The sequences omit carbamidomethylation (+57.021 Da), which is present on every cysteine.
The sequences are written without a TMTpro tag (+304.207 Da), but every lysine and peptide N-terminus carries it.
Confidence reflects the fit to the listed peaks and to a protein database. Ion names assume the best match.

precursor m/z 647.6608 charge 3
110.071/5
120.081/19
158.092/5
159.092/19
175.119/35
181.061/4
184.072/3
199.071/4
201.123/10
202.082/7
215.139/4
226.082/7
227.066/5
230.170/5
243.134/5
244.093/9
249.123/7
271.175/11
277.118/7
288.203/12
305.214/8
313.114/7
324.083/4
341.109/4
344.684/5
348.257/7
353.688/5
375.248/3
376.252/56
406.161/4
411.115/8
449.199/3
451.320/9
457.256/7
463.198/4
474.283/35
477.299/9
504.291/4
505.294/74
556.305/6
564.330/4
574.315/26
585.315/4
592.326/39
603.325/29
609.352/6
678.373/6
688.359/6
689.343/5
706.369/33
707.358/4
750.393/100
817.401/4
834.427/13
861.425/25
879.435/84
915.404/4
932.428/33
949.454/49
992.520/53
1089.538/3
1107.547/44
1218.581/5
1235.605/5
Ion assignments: 175.119 y1 +R, 288.203 y2 +L, 474.283 y3 +W, 603.325 y4 +E, 750.393 y5 +F, 879.435 y6 +E, 992.520 y7 +L, 1107.547 y8 +D, 1235.605 y9 +Q, 376.252 b1 +A, 505.294 b2 +E, 592.326 b3 +S, 706.369 b4 +N, 834.427 b5 +Q, 949.454 b6 +D, 158.092 y1-NH3, 271.175 y2-NH3, 457.256 y3-NH3, 585.315 y4-H2O, 861.425 y6-H2O, 1089.538 y8-H2O, 1218.581 y9-NH3, 574.315 b3-H2O, 688.359 b4-H2O, 689.343 b4-NH3, 817.401 b5-NH3, 932.428 b6-NH3, 348.257 a1, 477.299 a2, 564.330 a3, 678.373 a4, 184.072 internal SN-H2O, 202.082 internal SN, 215.139 internal LE-CO, 243.134 internal LE, 244.093 internal QD, 249.123 internal EF-CO, 277.118 internal EF, 406.161 internal EFE, 463.198 internal FEW, 120.081 immonium F, 159.092 immonium W, 305.214 intact tag
Top candidate: AESNQDLEFEWLR
Confidence: almost certain
PTMs: only the fixed ones
Theoretical neutral mass: 1939.9600 Da
Precursor error: +0.3 ppm
Intensity explained: 89%
Bonds covered: 12 of 12
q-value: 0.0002
From protein: Cell surface glycoprotein MUC18 (Mcam, Q9EPF2)
Precursor neutral mass: 1939.961 Da

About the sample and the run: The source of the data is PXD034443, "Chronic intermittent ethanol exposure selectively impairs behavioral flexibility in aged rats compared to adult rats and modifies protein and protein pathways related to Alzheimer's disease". The sample was taken from Rattus norvegicus. Conditions of this sample: material: hippocampus; time: young adult (8 weeks old at start); tmt mix: ethanol gavage and water gavage rats; fraction: 16. The peptides result from digestion with trypsin. The instrument was Q Exactive HF.